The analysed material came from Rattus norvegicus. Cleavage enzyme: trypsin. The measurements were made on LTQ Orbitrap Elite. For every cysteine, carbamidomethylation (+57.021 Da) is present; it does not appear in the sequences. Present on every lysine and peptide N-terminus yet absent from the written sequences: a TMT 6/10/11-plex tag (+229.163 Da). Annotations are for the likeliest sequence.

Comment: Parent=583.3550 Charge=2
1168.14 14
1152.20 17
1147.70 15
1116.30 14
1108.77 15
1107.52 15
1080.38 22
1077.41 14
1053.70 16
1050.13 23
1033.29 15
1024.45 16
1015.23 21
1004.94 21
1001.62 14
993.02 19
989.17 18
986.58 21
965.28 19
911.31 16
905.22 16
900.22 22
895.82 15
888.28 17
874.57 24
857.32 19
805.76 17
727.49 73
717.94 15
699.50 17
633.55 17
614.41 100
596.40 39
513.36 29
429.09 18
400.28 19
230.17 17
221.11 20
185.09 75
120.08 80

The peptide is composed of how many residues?
9 residues long.

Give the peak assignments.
[(120.08, "immonium F"), (221.11, "y2"), (230.17, "cleaved tag"), (400.28, "b2"), (513.36, "b3"), (596.40, "b4-H2O"), (614.41, "b4"), (727.49, "b5"), (874.57, "b6")]

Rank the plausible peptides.
GLLTLFATT
Confidence: high

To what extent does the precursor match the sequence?
Error in ppm: -0.2 (calculated m/z 583.3551).

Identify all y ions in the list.
y2.